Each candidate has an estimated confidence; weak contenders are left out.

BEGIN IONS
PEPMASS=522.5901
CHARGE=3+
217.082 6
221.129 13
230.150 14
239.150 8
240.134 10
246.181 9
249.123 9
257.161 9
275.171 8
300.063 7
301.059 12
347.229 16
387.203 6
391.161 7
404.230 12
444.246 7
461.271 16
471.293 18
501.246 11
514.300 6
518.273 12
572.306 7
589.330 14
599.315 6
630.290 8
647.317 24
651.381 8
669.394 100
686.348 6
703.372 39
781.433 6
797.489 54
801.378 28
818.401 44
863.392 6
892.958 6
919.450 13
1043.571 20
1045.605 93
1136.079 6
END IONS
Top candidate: KQFNETDNQNSLK
Confidence in the match: 99%
Other candidates: none found
PTMs: none
Calculated mass: 1564.7481 Da
Precursor mass error: +0.2 ppm
Share of listed intensity explained: 44%
Backbone bonds with an ion: 9 of 12
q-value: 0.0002
Stretches of unproven order: K1-Q2, S11-K13
Peak labels: [(217.082, "int TD"), (239.150, "b2-H2O"), (240.134, "b2-NH3"), (257.161, "b2"), (347.229, "y3"), (387.203, "b3-NH3"), (391.161, "int FNE"), (404.230, "b3"), (444.246, "y4-NH3"), (461.271, "y4"), (501.246, "b4-NH3"), (518.273, "b4"), (572.306, "y5-NH3"), (589.330, "y5"), (630.290, "b5-NH3"), (647.317, "b5"), (686.348, "y6-NH3"), (703.372, "y6"), (801.378, "y7-NH3"), (818.401, "y7"), (863.392, "b7"), (919.450, "y8")]

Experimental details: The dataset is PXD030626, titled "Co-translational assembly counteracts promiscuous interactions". The origin of the sample is Saccharomyces cerevisiae. The study asks whether structural motifs in yeast nucleoporins drive co-translational assembly of nuclear pore subcomplexes. Quantitative mass spectrometry of StrepII-tagged Nsp1 pull-downs compared complex composition between Nup57 wild-type and Nup57 mutant strains (alpha-beta domain deletion and CCS1 chimeras with Nup82). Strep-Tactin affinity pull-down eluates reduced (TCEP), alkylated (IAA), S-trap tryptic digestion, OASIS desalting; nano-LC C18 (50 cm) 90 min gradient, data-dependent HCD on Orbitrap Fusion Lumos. The sample: material: affinity pull-down eluate. Proteolysis: trypsin. MS used: Orbitrap Fusion Lumos. The peak lists were processed by MaxQuant, which moves fragments of known charge to their 1+ m/z.